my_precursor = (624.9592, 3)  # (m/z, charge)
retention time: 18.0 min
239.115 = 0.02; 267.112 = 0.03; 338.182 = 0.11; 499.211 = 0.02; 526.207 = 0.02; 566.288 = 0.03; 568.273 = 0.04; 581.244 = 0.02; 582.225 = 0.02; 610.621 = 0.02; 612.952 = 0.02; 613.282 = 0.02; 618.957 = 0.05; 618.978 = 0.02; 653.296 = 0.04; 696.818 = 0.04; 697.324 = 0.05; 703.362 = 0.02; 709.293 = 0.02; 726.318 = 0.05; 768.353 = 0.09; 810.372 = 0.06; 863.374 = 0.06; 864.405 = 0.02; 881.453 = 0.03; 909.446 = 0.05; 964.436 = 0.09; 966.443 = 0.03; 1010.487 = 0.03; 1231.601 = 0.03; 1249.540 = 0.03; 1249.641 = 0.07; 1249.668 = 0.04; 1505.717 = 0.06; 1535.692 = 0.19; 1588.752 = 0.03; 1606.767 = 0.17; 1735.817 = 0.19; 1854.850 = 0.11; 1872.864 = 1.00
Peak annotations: parent = 1872.864 | b14 = 1535.692 | y15 = 1735.817 | y14 = 1606.767 | y2 = 338.182 | b14++ = 768.353 | y7 = 964.436 | y13 = 1505.717 | b8 = 810.372 | y6 = 863.374 | y5 = 726.318 | b9 = 909.446 | parent-H2O+++ = 618.957 | y12++ iso1 = 697.324 | y12++ = 696.818 | b5 = 568.273 | y11++ = 653.296 | a9 = 881.453 | y14-H2O = 1588.752 | b10 = 1010.487 | y4 = 566.288 | b2 = 267.112 | internal HC(cam)ID = 526.207 | y5-NH3 = 709.293 | a2 = 239.115
Top hit: HETISQGGVTHC(cam)IDYR - firm
Elemental formula: C78H121N25O27S | Error: -1.4 ppm | Explained intensity: 85% | Cleavages seen: 11 of 15

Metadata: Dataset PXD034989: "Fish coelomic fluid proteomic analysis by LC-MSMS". Sample details: organism: Oncorhynchus mykiss. Digested with trypsin. Instrument of acquisition: timsTOF Pro.